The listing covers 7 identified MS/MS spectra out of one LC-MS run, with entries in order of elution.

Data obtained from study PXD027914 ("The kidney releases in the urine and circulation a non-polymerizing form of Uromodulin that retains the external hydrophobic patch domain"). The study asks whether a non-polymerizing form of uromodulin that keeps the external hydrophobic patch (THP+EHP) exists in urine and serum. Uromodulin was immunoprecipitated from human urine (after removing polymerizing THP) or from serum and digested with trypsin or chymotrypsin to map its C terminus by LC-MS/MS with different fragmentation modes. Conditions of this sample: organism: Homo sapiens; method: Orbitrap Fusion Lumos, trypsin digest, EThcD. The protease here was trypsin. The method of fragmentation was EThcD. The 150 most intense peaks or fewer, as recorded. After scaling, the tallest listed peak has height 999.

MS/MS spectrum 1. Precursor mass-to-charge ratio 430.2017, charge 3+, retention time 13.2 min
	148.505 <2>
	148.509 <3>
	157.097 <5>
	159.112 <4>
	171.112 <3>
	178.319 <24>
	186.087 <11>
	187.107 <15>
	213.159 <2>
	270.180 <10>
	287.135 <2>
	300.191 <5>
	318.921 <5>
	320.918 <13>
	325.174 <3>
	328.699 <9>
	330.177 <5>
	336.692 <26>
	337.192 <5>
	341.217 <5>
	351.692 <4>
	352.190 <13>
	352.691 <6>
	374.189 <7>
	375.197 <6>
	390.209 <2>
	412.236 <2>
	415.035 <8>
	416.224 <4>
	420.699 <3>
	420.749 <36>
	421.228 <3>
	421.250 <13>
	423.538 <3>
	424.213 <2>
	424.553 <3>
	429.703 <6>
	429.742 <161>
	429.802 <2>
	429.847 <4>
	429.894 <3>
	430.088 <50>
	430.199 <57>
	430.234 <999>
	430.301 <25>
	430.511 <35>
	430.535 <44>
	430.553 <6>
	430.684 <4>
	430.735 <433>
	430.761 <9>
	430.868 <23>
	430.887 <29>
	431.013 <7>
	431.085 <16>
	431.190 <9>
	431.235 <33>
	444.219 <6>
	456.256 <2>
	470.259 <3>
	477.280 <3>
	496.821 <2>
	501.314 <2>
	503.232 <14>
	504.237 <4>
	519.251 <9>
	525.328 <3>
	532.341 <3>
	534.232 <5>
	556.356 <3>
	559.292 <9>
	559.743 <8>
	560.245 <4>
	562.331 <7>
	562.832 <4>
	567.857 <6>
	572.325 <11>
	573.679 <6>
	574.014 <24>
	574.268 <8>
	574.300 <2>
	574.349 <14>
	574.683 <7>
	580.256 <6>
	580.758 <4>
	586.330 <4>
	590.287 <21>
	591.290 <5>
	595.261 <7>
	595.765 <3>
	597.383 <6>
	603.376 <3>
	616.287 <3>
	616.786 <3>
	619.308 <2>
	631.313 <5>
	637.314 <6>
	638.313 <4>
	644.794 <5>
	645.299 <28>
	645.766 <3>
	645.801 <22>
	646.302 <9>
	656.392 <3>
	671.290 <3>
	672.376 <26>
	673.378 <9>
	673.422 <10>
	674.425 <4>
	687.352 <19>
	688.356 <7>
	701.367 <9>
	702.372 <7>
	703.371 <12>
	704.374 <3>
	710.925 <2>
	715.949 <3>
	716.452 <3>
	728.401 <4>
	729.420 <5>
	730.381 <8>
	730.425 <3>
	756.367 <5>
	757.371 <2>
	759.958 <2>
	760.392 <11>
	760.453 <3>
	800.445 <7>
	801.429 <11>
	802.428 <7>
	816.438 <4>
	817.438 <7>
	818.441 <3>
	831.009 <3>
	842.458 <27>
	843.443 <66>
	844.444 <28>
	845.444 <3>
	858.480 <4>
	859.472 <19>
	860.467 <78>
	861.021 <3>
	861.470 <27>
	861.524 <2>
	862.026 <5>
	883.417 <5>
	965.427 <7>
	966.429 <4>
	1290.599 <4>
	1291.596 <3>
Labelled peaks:
* 430.199 = parent(3+)
* 187.107 = y2-NH3
* 559.743 = y9(2+)
* 595.261 = y10(2+)
* 965.427 = c8
* 580.256 = c10(2+)
* 644.794 = parent(2+)
* 534.232 = c5
* 756.367 = z6
* 580.758 = c10(2+) isotope
* 966.429 = c8 isotope
* 560.245 = y9(2+) isotope
* 325.174 = z3
* 171.112 = b2
* 671.290 = c6
* 595.765 = y10(2+) isotope
* 757.371 = z6+H
ID: VAEC(cam)GHFFHGK
Conf.: high, 90%
PTMs: carbamidomethylation on C4
Looks chimeric with: VGLAENTR, 2+, precursor 430.24. Ions: b2 157.097, b3 270.180, b4 341.217, y3 390.209, b5 470.259, y4 519.251, y5 590.287, y6 703.371, y7 760.392

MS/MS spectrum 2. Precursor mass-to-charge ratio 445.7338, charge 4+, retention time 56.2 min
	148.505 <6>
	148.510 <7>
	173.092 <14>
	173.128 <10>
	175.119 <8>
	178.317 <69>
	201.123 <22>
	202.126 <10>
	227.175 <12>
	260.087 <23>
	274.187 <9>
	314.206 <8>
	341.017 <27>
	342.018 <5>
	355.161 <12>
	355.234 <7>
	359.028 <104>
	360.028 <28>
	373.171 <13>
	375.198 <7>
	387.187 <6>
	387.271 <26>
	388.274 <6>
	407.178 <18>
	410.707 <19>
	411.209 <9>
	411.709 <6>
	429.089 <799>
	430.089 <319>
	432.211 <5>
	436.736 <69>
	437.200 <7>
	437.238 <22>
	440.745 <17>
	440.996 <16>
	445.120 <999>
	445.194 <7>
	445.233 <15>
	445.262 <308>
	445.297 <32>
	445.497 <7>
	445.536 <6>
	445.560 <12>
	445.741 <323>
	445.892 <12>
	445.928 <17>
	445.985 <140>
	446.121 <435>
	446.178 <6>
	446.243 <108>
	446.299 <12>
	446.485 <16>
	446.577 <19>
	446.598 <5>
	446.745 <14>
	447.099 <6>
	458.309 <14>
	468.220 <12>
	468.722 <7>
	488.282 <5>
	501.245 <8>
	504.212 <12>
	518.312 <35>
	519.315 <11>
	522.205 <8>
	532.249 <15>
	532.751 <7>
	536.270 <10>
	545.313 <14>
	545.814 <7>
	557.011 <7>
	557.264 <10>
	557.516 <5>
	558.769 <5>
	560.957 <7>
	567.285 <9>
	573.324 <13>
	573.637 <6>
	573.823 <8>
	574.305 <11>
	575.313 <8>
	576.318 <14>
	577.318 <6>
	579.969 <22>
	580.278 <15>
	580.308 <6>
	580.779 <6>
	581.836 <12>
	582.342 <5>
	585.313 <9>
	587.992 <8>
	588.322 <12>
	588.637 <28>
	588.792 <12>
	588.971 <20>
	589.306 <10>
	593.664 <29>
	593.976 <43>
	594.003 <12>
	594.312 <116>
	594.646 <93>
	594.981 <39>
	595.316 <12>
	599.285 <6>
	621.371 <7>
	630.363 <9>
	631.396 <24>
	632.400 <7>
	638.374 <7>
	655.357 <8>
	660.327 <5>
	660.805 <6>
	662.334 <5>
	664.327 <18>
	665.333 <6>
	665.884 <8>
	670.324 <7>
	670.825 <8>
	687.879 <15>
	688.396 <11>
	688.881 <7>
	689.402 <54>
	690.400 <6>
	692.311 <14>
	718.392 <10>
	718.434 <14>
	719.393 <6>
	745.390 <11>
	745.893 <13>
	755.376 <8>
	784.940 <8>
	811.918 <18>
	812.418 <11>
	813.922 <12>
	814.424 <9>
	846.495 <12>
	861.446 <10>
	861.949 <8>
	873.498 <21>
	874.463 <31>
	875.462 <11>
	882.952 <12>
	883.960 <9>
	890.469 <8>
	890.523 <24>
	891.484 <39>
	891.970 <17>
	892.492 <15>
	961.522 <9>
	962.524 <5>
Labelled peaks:
* 593.976 = parent(3+)
* 387.271 = y3
* 410.707 = c7(2+)
* 811.918 = c14(2+)
* 407.178 = c3
* 532.249 = c9(2+)
* 687.879 = z12(2+)
* 545.313 = z9(2+)
* 458.309 = y4
* 718.434 = z6
* 692.311 = c6
* 573.324 = y10-NH3(2+)
* 745.893 = z13(2+) isotope
* 813.922 = z14(2+)
* 468.220 = c8(2+)
* 846.495 = z7
* 745.390 = z13(2+)
* 812.418 = c14(2+) isotope
* 411.209 = c7(2+) isotope
* 814.424 = z14(2+) isotope
* 961.522 = z8
* 630.363 = z11(2+)
* 670.825 = c11(2+) isotope
* 755.376 = c13(2+)
* 175.119 = y1
* 573.823 = y10-NH3(2+) isotope
* 522.205 = c4
* 621.371 = y5
* 532.751 = c9(2+) isotope
* 545.814 = z9(2+) isotope
* 638.374 = y11(2+)
* 468.722 = c8(2+) isotope
* 670.324 = c11(2+)
* 411.709 = c7(2+) 2nd isotope
* 388.274 = y3 isotope
* 387.187 = b10(3+)
* 962.524 = z8+H
ID: HHDDLGKDQLYAVLR
Conf.: high, 90%
PTMs: none

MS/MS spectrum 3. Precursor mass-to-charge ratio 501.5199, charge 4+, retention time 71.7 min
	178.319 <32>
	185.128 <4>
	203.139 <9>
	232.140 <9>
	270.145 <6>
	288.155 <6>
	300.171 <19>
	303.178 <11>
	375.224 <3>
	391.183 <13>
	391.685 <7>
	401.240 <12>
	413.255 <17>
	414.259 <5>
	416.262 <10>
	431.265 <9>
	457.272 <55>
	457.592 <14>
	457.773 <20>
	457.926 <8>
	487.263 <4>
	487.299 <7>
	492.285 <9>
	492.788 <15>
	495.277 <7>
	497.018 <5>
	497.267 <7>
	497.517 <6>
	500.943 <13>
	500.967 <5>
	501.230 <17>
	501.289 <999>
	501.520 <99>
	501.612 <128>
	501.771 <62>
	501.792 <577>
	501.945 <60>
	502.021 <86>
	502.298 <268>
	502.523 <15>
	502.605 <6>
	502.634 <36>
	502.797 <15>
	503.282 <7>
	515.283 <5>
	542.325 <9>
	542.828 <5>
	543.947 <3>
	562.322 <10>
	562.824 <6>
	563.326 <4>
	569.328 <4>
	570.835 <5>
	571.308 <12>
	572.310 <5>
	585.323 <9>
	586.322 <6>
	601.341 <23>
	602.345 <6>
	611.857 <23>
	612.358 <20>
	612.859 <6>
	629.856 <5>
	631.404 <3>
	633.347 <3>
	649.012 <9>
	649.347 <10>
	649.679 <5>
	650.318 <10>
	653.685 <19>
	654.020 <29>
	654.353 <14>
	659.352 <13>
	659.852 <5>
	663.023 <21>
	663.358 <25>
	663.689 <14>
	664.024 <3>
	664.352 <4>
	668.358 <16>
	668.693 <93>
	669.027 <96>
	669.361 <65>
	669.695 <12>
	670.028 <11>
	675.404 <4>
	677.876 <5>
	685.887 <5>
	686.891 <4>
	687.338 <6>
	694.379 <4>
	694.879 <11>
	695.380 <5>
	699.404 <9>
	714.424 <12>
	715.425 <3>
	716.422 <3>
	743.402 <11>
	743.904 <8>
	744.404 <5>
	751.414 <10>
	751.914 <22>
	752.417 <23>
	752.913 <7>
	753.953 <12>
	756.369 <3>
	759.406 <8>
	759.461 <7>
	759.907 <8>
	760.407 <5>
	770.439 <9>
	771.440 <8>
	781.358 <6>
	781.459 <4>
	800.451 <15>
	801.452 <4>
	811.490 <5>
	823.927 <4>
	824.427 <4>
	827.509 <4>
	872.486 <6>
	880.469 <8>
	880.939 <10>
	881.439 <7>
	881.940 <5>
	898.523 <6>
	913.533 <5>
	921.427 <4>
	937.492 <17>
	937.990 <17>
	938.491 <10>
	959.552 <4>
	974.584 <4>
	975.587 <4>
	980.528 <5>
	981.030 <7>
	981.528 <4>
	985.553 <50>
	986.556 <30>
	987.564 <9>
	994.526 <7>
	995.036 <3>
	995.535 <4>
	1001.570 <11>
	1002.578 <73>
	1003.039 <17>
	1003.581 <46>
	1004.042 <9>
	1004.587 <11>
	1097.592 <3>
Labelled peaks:
* 501.289 = internal LHIH
* 501.520 = parent(4+)
* 502.021 = parent(4+) 2nd isotope
* 501.771 = parent(4+) isotope
* 611.857 = b11(2+)
* 612.358 = b11(2+) isotope
* 937.492 = c16(2+)
* 937.990 = c16(2+) isotope
* 668.358 = parent(3+)
* 457.592 = c12(3+)
* 391.183 = y6(2+)
* 650.318 = y5
* 938.491 = c16(2+) 2nd isotope
* 880.939 = z15(2+)
* 562.322 = b10(2+)
* 542.325 = c9(2+)
* 759.406 = c13(2+)
* 880.469 = c15(2+)
* 457.926 = c12(3+) isotope
* 759.907 = c13(2+) isotope
* 881.439 = z15(2+) isotope
* 759.461 = c6
* 497.267 = parent-NH3(4+)
* 391.685 = y6(2+) isotope
* 503.282 = y4
* 562.824 = b10(2+) isotope
* 497.517 = parent-NH3(4+) isotope
* 781.358 = y6
* 687.338 = z12(2+)
* 612.859 = b11(2+) 2nd isotope
* 685.887 = c12(2+)
* 760.407 = c13(2+) 2nd isotope
* 497.018 = parent-H2O(4+)
* 570.835 = c10(2+)
* 881.940 = z15(2+) 2nd isotope
* 542.828 = c9(2+) isotope
* 921.427 = z8
* 824.427 = c14(2+) isotope
* 487.263 = z4
* 563.326 = b10(2+) 2nd isotope
* 823.927 = c14(2+)
* 631.404 = c5
* 543.947 = b14(3+)
ID: LLHIHQNIPGVMM(ox)EINK
Conf.: high, 95%
PTMs: oxidation on M13
Looks chimeric with: SSLLNALAGR, 2+, precursor 501.29. Ions: y2 232.140, b3 288.155, y3 303.178, b4 401.240, y4 416.262, y5 487.299, b5 515.283, b6 586.322, y6 601.341, b7 699.404, y7 714.424, b8 770.439, y8 827.509

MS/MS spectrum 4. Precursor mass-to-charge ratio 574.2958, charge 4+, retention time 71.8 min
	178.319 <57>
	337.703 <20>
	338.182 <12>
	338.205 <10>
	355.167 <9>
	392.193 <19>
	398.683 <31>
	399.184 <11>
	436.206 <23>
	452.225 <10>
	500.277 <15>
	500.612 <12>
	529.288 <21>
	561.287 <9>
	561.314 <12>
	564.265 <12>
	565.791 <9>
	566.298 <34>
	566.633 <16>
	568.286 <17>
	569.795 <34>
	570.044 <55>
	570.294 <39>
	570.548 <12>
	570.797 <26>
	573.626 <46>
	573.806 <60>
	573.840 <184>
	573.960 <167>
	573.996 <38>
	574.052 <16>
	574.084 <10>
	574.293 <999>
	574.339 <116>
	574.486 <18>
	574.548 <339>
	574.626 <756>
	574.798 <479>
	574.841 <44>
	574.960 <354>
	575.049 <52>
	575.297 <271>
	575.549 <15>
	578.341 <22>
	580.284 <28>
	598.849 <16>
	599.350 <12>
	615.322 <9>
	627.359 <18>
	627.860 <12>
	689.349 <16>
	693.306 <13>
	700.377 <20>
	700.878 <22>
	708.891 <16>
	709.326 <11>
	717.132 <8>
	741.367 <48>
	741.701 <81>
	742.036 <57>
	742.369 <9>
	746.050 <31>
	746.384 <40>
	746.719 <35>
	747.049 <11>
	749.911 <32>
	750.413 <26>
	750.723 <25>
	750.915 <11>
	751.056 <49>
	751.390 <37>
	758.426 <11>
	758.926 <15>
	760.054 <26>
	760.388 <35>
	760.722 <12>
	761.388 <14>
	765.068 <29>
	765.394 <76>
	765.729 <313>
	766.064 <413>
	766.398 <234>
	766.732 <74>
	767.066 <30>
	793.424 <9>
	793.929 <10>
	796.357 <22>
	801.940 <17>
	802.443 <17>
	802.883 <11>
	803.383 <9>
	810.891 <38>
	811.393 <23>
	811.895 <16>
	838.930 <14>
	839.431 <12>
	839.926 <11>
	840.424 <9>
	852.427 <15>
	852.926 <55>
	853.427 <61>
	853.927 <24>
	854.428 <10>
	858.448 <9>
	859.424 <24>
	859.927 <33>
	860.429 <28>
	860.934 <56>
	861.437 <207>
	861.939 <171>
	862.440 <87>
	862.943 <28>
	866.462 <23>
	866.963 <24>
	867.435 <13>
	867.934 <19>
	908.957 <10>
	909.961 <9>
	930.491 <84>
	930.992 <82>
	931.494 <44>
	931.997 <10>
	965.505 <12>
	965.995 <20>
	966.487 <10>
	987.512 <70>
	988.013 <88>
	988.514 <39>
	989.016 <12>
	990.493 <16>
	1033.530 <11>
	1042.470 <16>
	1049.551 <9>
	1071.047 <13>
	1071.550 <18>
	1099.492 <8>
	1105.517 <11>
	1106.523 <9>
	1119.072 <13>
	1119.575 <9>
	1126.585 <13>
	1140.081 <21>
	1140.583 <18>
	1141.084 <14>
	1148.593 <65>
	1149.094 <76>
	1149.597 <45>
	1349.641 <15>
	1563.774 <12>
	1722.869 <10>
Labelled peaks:
* 574.293 = parent(4+)
* 574.798 = parent(4+) 2nd isotope
* 574.548 = parent(4+) isotope
* 988.013 = c18(2+) isotope
* 930.491 = c17(2+)
* 930.992 = c17(2+) isotope
* 765.394 = parent(3+)
* 987.512 = c18(2+)
* 860.934 = z15(2+) 3rd isotope
* 570.044 = parent-NH3(4+)
* 575.049 = parent(4+) 3rd isotope
* 931.494 = c17(2+) 2nd isotope
* 570.294 = parent-NH3(4+) isotope
* 988.514 = c18(2+) 2nd isotope
* 810.891 = y14(2+)
* 569.795 = parent-H2O(4+)
* 859.927 = z15(2+) isotope
* 398.683 = y6(2+)
* 860.429 = z15(2+) 2nd isotope
* 580.284 = y4
* 570.797 = parent-NH3(4+) 3rd isotope
* 866.963 = c16(2+) isotope
* 859.424 = z15(2+)
* 866.462 = c16(2+)
* 436.206 = z3
* 811.393 = y14(2+) isotope
* 578.341 = c5
* 700.878 = b13(2+) isotope
* 796.357 = y6
* 529.288 = b15(3+)
* 700.377 = b13(2+)
* 337.703 = b6(2+)
* 867.934 = y15(2+) isotope
* 627.359 = c12(2+)
* 1071.550 = z19(2+) isotope
* 802.443 = c15(2+) isotope
* 801.940 = c15(2+)
* 708.891 = c13(2+)
* 598.849 = c11(2+)
* 811.895 = y14(2+) 2nd isotope
* 1042.470 = z8
* 500.277 = b14(3+)
* 867.435 = y15(2+)
* 1071.047 = z19(2+)
* 693.306 = z5
* 561.314 = b5
* 570.548 = parent-NH3(4+) 2nd isotope
* 500.612 = b14(3+) isotope
* 564.265 = z4
* 989.016 = c18(2+) 3rd isotope
* 627.860 = c12(2+) isotope
* 338.182 = y2
* 599.350 = c11(2+) isotope
* 709.326 = y5
* 399.184 = y6(2+) isotope
* 802.883 = z14(2+)
* 908.957 = z16(2+)
* 338.205 = b6(2+) isotope
* 452.225 = y3
* 931.997 = c17(2+) 3rd isotope
* 793.929 = b15(2+) isotope
* 355.167 = y5(2+)
* 803.383 = z14(2+) isotope
* 793.424 = b15(2+)
* 1099.492 = z9
ID: HLPNVLATPHVGYVSEQNYR
Conf.: very high, 99%
PTMs: none

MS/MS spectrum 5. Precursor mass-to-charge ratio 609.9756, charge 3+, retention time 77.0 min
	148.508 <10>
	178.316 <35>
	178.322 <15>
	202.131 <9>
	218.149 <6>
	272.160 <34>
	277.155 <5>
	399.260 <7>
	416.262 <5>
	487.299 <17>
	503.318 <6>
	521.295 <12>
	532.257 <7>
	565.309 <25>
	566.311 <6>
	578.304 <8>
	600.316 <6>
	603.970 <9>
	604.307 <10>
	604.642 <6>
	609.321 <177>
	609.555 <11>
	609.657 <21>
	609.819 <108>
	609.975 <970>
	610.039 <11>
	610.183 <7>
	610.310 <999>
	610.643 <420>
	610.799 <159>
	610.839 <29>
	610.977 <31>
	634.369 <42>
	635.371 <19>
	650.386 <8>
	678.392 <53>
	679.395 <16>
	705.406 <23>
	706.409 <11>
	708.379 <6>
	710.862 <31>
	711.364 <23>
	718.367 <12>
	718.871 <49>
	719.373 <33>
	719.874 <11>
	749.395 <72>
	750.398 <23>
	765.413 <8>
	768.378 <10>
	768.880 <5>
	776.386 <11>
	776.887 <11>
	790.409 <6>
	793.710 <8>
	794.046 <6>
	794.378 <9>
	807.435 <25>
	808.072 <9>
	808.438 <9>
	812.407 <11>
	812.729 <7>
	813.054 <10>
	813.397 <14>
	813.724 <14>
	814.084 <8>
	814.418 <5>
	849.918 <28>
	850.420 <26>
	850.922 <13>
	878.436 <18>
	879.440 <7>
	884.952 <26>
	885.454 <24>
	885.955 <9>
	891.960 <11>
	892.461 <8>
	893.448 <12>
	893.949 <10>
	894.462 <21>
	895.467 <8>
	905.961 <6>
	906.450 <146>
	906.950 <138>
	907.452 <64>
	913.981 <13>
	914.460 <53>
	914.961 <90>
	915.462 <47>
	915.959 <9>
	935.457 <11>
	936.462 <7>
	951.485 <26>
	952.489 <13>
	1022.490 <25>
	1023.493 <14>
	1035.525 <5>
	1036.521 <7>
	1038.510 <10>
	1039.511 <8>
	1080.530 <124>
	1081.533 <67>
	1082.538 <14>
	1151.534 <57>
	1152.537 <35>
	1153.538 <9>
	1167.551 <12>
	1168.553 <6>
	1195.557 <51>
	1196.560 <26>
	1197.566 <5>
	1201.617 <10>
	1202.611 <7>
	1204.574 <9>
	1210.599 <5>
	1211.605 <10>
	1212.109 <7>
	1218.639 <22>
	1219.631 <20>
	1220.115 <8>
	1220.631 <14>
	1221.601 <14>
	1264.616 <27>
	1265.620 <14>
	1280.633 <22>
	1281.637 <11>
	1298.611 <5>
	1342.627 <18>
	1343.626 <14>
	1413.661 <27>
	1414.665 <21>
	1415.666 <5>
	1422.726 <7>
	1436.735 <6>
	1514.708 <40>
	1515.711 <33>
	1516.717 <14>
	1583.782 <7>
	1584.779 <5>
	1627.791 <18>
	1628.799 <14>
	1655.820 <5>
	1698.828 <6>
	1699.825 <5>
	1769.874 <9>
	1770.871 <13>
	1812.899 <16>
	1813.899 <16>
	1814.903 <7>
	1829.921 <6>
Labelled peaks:
* 610.310 = parent(3+) isotope
* 609.975 = parent(3+)
* 610.643 = parent(3+) 2nd isotope
* 1080.530 = c9
* 914.961 = parent(2+) isotope
* 749.395 = z7
* 1081.533 = c9 isotope
* 1151.534 = z11
* 678.392 = c5
* 914.460 = parent(2+)
* 1195.557 = c10
* 718.871 = y13(2+)
* 915.462 = parent(2+) 2nd isotope
* 634.369 = z6
* 1514.708 = c13
* 1152.537 = z11+H
* 1515.711 = c13 isotope
* 719.373 = y13(2+) isotope
* 710.862 = z13(2+)
* 610.977 = parent(3+) 3rd isotope
* 849.918 = c15(2+)
* 1413.661 = c12
* 1264.616 = z12
* 850.420 = c15(2+) isotope
* 951.485 = y9
* 1196.560 = c10 isotope
* 807.435 = c6
* 1022.490 = z10
* 565.309 = c4
* 750.398 = z7+H
* 711.364 = z13(2+) isotope
* 1280.633 = y12
* 1414.665 = c12 isotope
* 635.371 = z6+H
* 1342.627 = c11
* 1627.791 = c14
* 878.436 = z8
* 487.299 = z5
* 679.395 = c5 isotope
* 1082.538 = c9 2nd isotope
* 1516.717 = c13 2nd isotope
* 1023.493 = z10+H
* 1343.626 = c11 isotope
* 1265.620 = z12+H
* 1628.799 = c14 isotope
* 952.489 = y9 isotope
* 850.922 = c15(2+) 2nd isotope
* 1167.551 = y11
* 1281.637 = y12 isotope
* 776.887 = y14(2+) isotope
* 776.386 = y14(2+)
* 935.457 = z9
* 719.874 = y13(2+) 2nd isotope
* 1038.510 = y10
* 604.307 = parent-H2O(3+) isotope
* 768.378 = z14(2+)
* 603.970 = parent-H2O(3+)
* 808.438 = c6 isotope
* 915.959 = parent(2+) 3rd isotope
* 1153.538 = z11+H isotope
* 202.131 = z2
* 650.386 = y6
* 765.413 = y7
* 1039.511 = y10 isotope
* 936.462 = z9+H
* 532.257 = b9(2+)
* 879.440 = z8+H
* 1698.828 = c15
* 1168.553 = y11 isotope
* 604.642 = parent-H2O(3+) 2nd isotope
* 566.311 = c4 isotope
* 218.149 = y2
* 1436.735 = y13
* 790.409 = b6
* 503.318 = y5
* 1197.566 = c10 2nd isotope
* 277.155 = b2
* 416.262 = z4
* 1415.666 = c12 2nd isotope
* 768.880 = z14(2+) isotope
* 1699.825 = z15+H
ID: IYDRIESGEDFATLAK
Conf.: very high, 99%
PTMs: none

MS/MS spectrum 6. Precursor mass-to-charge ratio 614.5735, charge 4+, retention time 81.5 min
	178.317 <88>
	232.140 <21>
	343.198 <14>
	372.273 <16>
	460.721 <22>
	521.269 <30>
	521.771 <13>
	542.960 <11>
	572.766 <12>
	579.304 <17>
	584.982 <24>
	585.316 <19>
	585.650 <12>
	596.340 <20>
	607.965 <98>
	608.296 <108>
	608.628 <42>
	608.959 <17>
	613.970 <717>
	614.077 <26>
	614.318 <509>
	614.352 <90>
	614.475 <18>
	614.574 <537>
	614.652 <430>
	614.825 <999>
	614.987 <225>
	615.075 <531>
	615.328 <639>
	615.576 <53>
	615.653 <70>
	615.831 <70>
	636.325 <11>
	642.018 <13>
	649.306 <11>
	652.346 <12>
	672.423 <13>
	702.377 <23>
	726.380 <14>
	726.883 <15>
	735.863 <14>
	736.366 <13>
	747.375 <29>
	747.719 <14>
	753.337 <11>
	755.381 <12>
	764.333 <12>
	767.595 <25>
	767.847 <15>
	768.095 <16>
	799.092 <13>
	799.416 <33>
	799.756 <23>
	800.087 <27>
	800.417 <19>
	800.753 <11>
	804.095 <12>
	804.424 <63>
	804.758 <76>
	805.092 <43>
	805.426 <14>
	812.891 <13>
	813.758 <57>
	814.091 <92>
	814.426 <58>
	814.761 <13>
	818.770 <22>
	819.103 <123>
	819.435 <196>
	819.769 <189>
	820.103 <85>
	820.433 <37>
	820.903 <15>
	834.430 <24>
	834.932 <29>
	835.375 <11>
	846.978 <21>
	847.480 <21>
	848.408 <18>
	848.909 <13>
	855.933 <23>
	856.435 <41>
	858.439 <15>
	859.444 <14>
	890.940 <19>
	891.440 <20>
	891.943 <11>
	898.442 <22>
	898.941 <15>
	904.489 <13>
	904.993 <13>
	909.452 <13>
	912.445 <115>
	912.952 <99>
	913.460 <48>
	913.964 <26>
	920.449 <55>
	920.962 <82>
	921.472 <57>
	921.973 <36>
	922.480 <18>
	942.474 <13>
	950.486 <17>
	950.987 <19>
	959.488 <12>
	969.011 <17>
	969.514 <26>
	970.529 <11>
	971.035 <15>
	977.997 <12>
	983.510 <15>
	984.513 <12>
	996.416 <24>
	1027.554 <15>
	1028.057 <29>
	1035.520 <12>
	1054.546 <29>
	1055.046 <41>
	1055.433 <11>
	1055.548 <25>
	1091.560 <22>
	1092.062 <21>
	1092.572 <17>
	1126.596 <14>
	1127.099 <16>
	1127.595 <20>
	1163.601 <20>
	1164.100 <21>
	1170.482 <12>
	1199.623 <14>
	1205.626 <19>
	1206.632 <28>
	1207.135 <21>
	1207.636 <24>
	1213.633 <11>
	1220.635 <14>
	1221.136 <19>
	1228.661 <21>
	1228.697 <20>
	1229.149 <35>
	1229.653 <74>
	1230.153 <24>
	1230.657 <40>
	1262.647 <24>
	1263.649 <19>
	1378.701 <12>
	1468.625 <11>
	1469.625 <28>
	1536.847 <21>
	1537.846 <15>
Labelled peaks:
* 614.825 = parent(4+) isotope
* 615.328 = parent(4+) 3rd isotope
* 614.574 = parent(4+)
* 615.075 = parent(4+) 2nd isotope
* 1055.046 = c20(2+) isotope
* 521.269 = z5+H
* 1054.546 = c20(2+)
* 969.514 = c18(2+) isotope
* 1055.548 = c20(2+) 2nd isotope
* 1091.560 = z20(2+)
* 460.721 = z8(2+)
* 1536.847 = c15
* 1164.100 = c22(2+) isotope
* 846.978 = c16(2+)
* 1092.062 = z20(2+) isotope
* 847.480 = c16(2+) isotope
* 1163.601 = c22(2+)
* 950.987 = y17(2+) isotope
* 950.486 = y17(2+)
* 1092.572 = z20(2+) 2nd isotope
* 969.011 = c18(2+)
* 1537.846 = c15 isotope
* 735.863 = z13(2+)
* 736.366 = z13(2+) isotope
* 942.474 = z17(2+)
* 904.489 = c17(2+)
* 904.993 = c17(2+) isotope
* 764.333 = z7
* 977.997 = z18(2+)
* 572.766 = z10(2+)
* 649.306 = z6
ID: ISGLNATLAQNIVSHRDENGAFK
Conf.: very high, 99%
PTMs: none

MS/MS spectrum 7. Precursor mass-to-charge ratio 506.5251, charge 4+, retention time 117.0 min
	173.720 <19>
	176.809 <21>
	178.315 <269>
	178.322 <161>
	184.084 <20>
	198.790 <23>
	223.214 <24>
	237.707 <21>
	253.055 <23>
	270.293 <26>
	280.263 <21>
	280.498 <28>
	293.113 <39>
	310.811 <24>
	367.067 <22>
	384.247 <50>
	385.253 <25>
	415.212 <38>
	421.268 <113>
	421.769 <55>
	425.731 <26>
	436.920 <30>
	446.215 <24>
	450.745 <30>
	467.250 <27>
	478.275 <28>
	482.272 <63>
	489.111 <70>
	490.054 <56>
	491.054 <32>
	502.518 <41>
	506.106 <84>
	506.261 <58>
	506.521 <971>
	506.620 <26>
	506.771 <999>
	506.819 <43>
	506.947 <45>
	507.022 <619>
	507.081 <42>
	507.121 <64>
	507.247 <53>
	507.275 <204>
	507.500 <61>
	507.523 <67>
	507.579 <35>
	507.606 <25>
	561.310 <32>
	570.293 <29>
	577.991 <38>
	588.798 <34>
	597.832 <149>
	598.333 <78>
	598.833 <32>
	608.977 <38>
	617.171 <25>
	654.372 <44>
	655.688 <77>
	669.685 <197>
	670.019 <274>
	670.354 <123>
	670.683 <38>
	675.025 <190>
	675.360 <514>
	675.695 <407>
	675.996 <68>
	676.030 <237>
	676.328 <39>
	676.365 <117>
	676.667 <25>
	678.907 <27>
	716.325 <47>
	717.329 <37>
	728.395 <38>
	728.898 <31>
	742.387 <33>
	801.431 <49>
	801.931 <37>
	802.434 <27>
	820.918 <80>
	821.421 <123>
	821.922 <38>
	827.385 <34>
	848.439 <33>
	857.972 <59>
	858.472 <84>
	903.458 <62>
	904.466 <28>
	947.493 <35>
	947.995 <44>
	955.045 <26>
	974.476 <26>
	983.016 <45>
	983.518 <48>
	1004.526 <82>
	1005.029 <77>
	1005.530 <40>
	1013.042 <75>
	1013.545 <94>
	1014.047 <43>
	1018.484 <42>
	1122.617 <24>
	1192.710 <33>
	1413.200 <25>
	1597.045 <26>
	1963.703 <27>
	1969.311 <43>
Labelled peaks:
* 506.771 = parent(4+) isotope
* 506.521 = parent(4+)
* 507.022 = parent(4+) 2nd isotope
* 675.025 = parent(3+)
* 597.832 = y11(2+)
* 821.421 = c14(2+) isotope
* 858.472 = z15(2+) isotope
* 820.918 = c14(2+)
* 598.333 = y11(2+) isotope
* 903.458 = c7
* 857.972 = z15(2+)
* 384.247 = z3
* 801.431 = z14(2+)
* 716.325 = b5
* 654.372 = y12(2+)
* 947.995 = c16(2+) isotope
* 1018.484 = c8
* 293.113 = b2
* 821.922 = c14(2+) 2nd isotope
* 801.931 = z14(2+) isotope
* 717.329 = b5 isotope
* 947.493 = c16(2+)
* 561.310 = z10(2+)
* 598.833 = y11(2+) 2nd isotope
* 570.293 = c4
* 904.466 = c7 isotope
* 802.434 = z14(2+) 2nd isotope
* 385.253 = z3+H
* 1122.617 = z10+H
ID: YELFYLGDLLHTASRPK
Conf.: high, 90%
PTMs: none